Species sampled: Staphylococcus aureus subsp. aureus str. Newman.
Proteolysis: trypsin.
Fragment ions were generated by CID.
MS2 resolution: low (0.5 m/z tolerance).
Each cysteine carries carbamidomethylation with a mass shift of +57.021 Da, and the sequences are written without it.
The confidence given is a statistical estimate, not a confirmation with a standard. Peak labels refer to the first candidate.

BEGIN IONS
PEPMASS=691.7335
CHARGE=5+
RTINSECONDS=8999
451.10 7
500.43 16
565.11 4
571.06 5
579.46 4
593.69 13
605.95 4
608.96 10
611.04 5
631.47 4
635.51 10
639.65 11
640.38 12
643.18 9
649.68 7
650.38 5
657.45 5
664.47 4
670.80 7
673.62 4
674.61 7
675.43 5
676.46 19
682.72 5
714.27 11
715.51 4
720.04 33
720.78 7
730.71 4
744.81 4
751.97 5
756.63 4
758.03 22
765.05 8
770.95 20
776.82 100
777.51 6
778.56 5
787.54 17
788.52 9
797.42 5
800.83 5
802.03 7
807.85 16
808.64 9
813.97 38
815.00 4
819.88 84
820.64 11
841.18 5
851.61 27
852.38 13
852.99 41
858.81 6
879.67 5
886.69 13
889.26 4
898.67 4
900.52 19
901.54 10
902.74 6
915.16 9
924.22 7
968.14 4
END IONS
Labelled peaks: no ion series assigned
Proposed peptide: none found
Precursor neutral mass: 3453.631 Da